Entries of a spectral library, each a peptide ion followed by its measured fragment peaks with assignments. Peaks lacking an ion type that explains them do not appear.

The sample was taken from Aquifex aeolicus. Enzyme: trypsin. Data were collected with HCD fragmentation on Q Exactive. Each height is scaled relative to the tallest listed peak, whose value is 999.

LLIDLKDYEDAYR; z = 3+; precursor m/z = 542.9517
BEGIN PEAKS
175.119 = 223 = y1
199.181 = 999 = a2
201.123 = 184 = internal ID-CO
207.113 = 95 = internal AY-CO
227.176 = 270 = b2
229.118 = 124 = internal ID
235.108 = 175 = internal AY
242.187 = 127 = internal LK
342.203 = 129 = internal LID
409.219 = 220 = y3
524.246 = 137 = y4
530.240 = 246 = y8++
586.782 = 352 = y9++
644.298 = 304 = y10++
653.288 = 138 = y5
700.837 = 572 = y11++
757.382 = 120 = y12++
757.879 = 124 = y12++ isotope
816.352 = 305 = y6
931.375 = 706 = y7
1059.473 = 289 = y8
1287.585 = 74 = y10
END PEAKS
Estimated probability: 99%

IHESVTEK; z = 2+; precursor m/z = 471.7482
BEGIN PEAKS
183.113 = 81 = internal VT-H2O
201.123 = 40 = internal VT
213.087 = 121 = internal TE-H2O
223.156 = 105 = a2
231.098 = 23 = internal TE
251.150 = 331 = b2
258.144 = 71 = y2-H2O
267.109 = 53 = internal HE
276.155 = 52 = y2
377.205 = 83 = y3
380.194 = 77 = b3
406.200 = 42 = y7-H2O++
415.206 = 999 = y7++
449.210 = 23 = b4-H2O
548.282 = 25 = b5-H2O
563.307 = 112 = y5
566.296 = 26 = b5
649.333 = 47 = b6-H2O
674.335 = 94 = y6-H2O
692.345 = 486 = y6
829.401 = 121 = y7
END PEAKS
Estimated probability: 99%